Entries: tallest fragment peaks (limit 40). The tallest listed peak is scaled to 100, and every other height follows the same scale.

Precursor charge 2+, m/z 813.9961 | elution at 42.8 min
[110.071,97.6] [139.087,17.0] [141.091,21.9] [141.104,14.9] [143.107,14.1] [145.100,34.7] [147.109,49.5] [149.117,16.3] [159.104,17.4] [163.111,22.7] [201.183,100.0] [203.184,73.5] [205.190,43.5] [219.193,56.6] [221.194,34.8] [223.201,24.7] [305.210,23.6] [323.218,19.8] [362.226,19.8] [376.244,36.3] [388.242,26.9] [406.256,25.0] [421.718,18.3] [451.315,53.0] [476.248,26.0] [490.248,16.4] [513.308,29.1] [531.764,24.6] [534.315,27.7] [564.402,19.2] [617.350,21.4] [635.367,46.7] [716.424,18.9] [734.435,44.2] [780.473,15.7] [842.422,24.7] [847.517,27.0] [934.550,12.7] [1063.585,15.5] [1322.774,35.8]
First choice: (itraq8)-TQTVLSELK(itraq8)
Confidence: 99%
PTMs: an iTRAQ 8-plex tag on the N-terminus and an iTRAQ 8-plex tag on K9 | Formula: C58[13C]14H127N17[15N]2O22 | Calculated monoisotopic mass: 1625.9813 Da | Precursor error: -2.3 ppm | Cleavages seen: 8 of 8 | Source protein: Sarcolemmal membrane-associated protein (SLMAP, A0A452E036) | Protein positions: 774-782 | Organism: Capra hircus | Residues whose order the peaks leave open: none
What each peak is:
451.315 → y1+
564.402 → y2+
780.473 → y4+
406.256 → b1+
534.315 → b2+
635.367 → b3+
734.435 → b4+
847.517 → b5+
934.550 → b6+
1063.585 → b7+
617.350 → b3-H2O+
716.424 → b4-H2O+
305.210 → intact tag

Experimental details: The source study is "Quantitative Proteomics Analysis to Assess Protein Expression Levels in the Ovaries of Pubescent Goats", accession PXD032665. Sample: Capra hircus. Recorded for this sample: strain: Anhui white goat; material: ovary; itraq mix: prepubertal and pubertal ovaries. The proteins were cleaved with trypsin. Tandem mass spectra were obtained on Q Exactive HF.